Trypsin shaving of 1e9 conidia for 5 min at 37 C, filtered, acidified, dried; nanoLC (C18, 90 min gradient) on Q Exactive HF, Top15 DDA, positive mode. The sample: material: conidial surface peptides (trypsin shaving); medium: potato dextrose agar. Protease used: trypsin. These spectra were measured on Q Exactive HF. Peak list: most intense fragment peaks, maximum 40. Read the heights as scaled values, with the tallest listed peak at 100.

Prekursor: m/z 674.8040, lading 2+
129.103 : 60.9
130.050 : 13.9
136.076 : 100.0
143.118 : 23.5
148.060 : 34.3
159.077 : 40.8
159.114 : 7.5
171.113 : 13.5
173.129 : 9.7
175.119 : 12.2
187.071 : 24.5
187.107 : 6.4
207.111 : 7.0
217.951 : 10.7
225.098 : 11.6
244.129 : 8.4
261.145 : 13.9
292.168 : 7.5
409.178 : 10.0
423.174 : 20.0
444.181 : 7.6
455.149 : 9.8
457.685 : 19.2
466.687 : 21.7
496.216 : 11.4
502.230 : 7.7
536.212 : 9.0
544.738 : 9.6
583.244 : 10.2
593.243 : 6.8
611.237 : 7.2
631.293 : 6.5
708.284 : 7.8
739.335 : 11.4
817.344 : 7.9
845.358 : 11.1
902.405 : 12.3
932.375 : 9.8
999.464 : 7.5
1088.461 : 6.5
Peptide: DAYKDDHSVGIE, very strong
Molecular formula: C57H85N15O23
Theoretical neutral mass: 1347.5943 Da
Precursor neutral mass: 1347.593 Da
Fragment assignments: 130.050 is y1-18, 136.076 is Imm-Y, 143.118 is GI-28 internal, 148.060 is y1, 159.077 is a2, 159.114 is SV-28 internal, 171.113 is GI internal, 187.071 is b2, 187.107 is SV internal, 225.098 is HS internal, 244.129 is KD internal, 261.145 is y2, 292.168 is YK internal, 423.174 is b7^2, 455.149 is DDHS internal, 457.685 is b8-18^2, 466.687 is b8^2, 496.216 is KDDH internal, 544.738 is b10^2, 708.284 is b6, 932.375 is b8, 999.464 is y9, 1088.461 is b10